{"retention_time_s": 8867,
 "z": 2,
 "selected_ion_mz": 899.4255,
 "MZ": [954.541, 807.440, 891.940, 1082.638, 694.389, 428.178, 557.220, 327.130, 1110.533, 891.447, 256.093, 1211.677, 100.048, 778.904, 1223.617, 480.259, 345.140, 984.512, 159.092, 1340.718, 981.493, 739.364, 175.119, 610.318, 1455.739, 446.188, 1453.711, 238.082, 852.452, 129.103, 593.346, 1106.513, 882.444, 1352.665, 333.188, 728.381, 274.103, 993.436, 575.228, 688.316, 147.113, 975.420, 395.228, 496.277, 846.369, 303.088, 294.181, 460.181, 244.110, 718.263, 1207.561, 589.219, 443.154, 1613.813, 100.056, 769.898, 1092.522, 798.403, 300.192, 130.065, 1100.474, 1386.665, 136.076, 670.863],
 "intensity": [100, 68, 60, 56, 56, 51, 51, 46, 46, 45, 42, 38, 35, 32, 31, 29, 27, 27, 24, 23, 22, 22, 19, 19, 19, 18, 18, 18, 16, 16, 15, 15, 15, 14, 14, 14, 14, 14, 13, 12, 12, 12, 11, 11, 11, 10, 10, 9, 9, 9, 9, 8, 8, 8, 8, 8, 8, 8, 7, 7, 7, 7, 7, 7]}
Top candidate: (ac)-GSSATEIEELENTTFK
Probability correct: 99%
Monoisotopic mass: 1796.8316 Da | Precursor mass error: +2.7 ppm | Explained intensity: 37% | Protein match: Dual specificity calcium/calmodulin-dependent 3',5'-cyclic nucleotide phosphodiesterase 1A (PDE1A, P54750) | Position in protein: 2-17 | Protein's organism: Homo sapiens | Order not shown by the fragments: G1-S3
Annotated peaks:
  129.103 y1-H2O
  147.113 y1
  256.093 b3-H2O
  274.103 b3
  294.181 y2
  327.130 b4-H2O
  345.140 b4
  395.228 y3
  428.178 b5-H2O
  446.188 b5
  496.277 y4
  557.220 b6-H2O
  575.228 b6
  610.318 y5
  688.316 b7
  739.364 y6
  852.452 y7
  981.493 y8
  1092.522 y9-H2O
  1110.533 y9
  1223.617 y10
  1352.665 y11
  1453.711 y12

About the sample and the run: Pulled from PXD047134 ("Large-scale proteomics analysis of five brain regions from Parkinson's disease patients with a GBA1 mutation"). Species sampled: Homo sapiens. The sample: material: brain tissue; clinical group: idiopathic Parkinson's disease. The protease used was trypsin. Fragment spectra were generated by HCD and measured on Q Exactive HF.